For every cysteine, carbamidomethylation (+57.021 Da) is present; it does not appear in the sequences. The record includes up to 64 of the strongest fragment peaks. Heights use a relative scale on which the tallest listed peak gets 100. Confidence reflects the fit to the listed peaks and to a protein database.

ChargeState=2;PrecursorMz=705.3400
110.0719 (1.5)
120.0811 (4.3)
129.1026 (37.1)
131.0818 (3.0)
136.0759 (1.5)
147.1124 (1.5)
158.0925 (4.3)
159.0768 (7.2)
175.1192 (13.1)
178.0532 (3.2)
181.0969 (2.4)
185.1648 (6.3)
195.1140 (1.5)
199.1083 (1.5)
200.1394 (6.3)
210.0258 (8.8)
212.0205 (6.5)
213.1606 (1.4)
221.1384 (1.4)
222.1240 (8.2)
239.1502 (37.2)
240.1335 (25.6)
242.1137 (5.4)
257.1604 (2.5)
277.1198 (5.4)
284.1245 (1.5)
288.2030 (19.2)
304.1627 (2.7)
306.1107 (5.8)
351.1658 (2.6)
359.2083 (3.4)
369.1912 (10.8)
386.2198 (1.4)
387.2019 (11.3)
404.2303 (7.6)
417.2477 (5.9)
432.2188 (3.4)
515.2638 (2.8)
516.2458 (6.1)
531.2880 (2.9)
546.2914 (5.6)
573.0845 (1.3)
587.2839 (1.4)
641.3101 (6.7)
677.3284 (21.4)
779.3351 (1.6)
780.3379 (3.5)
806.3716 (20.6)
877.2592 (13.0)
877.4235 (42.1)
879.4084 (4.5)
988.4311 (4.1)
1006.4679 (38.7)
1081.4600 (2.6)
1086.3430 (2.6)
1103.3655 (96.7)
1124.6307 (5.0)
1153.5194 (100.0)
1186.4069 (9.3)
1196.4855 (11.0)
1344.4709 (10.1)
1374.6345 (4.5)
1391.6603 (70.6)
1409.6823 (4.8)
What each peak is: {"y1": 175.1192, "y2": 288.2030, "y3": 417.2477, "y4": 546.2914, "y5": 677.3284, "y6": 806.3716, "y9": 1153.5194, "y10 2+": 641.3101, "b2": 257.1604, "b3": 404.2303, "y1-NH3": 158.0925, "y8-H2O": 988.4311, "b2-H2O": 239.1502, "b2-NH3": 240.1335, "b3-H2O": 386.2198, "b3-NH3": 387.2019, "b4-H2O": 515.2638, "b4-NH3": 516.2458, "b5-NH3": 587.2839, "precursor": 1409.6823, "int FE": 277.1198, "immonium F": 120.0811}
Sequences that fit:
1. QKFEAEMEEIR | 99%
PTMs: none; Chemical formula: C60H96N16O21S; Theoretical neutral mass: 1408.6657 Da; Mass error: -0.2 ppm; Bonds covered: 9 of 10; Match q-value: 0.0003; Protein: Ketol-acid reductoisomerase, mitochondrial (BJF96_g7234, A0A2J8BXJ1); Protein positions: 373-383; Organism: Verticillium dahliae; Observed mass: 1408.665 Da; Order taken from the database: E4-A5

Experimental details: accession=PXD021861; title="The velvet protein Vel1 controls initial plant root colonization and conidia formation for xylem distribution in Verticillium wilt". In terms of species, the sample is from Verticillium dahliae JR2. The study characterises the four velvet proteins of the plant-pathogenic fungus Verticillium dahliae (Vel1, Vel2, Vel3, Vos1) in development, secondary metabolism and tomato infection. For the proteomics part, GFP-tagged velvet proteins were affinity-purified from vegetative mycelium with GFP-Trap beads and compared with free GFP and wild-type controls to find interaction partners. Digested with trypsin. Measured on Q Exactive HF. Multiply charged fragments may be listed at their singly charged m/z, since the data were charge-deconvoluted.